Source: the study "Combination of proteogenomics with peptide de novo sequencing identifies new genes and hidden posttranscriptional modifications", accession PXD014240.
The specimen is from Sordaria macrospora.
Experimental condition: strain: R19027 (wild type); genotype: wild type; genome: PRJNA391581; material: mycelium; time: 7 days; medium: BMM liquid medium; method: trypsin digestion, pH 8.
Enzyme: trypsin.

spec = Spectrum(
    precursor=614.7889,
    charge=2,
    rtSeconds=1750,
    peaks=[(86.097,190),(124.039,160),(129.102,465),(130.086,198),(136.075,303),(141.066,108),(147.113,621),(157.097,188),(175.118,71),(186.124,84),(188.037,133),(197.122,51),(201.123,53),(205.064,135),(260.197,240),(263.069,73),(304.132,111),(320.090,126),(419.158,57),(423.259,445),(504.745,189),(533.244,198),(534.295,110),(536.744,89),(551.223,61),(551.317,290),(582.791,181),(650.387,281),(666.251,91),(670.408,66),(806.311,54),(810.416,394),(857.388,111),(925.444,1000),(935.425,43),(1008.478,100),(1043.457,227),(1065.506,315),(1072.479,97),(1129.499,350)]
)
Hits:
1. VGM[Oxidation]DC[Carbamidomethyl]VQYLK | 0.99
Mods: oxidation on M3 and carbamidomethylation on C5 | Elemental formula: C52H85N13O17S2 | Calculated monoisotopic mass: 1227.5628 Da | Matched intensity: 82% | Cleavages seen: 9 of 9 | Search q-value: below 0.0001 | Protein match: Structural maintenance of chromosomes protein (SMACR_04013, A0A8S8ZMK8) | Neutral mass: 1227.563 Da | Order not fixed by the main ion series: none
Annotation: 86.097 imm. L/I; 129.102 a2; 130.086 y1-17; 136.075 imm. Y; 147.113 y1; 157.097 b2; 205.064 int. GM[Oxidation]; 260.197 y2; 263.069 int. M[Oxidation]D; 304.132 b3; 320.090 int. GM[Oxidation]D; 419.158 b4; 423.259 y3; 504.745 y8-64^2; 534.295 y4-17; 536.744 y8^2; 551.317 y4; 582.791 parent-64^2; 650.387 y5; 806.311 b7; 810.416 y6; 925.444 y7; 1008.478 y8-64; 1065.506 y9-64; 1072.479 y8; 1129.499 y9